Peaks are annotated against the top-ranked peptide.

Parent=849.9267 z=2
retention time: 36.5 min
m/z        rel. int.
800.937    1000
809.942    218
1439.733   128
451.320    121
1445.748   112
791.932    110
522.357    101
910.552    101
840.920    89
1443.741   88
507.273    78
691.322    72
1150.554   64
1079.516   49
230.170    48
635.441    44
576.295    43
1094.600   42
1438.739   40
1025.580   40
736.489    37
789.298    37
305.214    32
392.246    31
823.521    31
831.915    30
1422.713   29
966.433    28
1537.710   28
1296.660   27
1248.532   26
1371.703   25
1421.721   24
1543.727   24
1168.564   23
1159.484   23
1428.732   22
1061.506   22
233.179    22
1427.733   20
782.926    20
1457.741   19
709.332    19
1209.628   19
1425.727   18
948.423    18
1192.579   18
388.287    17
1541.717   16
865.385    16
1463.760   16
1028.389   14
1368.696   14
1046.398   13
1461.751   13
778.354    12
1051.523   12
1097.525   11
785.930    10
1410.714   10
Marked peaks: 800.937 (p-98^2+); 451.320 (y1); 522.357 (y2); 910.552 (y6); 840.920 (p-18^2+); 507.273 (b2); 691.322 (b4-98); 1150.554 (b9-98); 1079.516 (b8-98); 635.441 (y3); 576.295 (b3-98); 1094.600 (y8-98); 1025.580 (y7); 736.489 (y4); 789.298 (b4); 305.214 (whole tag); 392.246 (b1); 823.521 (y5); 966.433 (b7-98); 1248.532 (b9); 1159.484 (b8-18); 1209.628 (y9-98); 1192.579 (y8); 865.385 (b6-98); 1046.398 (b7-18); 778.354 (b5-98)
Best match: [TMTpro]-SDS[Phospho]DSSTLAK[TMTpro]
Estimated confidence: 0.99
Other candidates: none in contention
Mods: a TMTpro tag on the N-terminus, phosphorylation on S3 and a TMTpro tag on K10; Chemical formula: C55[13C]14H118N13[15N]4O29P; Monoisotopic mass: 1697.8370 Da; Precursor mass error: +1.1 ppm; Explained intensity: 63%; Protein match: Protein WWC2 (WWC2, Q6AWC2); Location: 1020-1029; Species: Homo sapiens

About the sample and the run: In terms of species, the sample is from Homo sapiens. Experimental condition: run type: fraction series; extract: Fe-NTA phosphopeptide enrichment; fraction: 23. Peptides were produced with trypsin as the protease. Data were collected with HCD fragmentation on Orbitrap Ascend.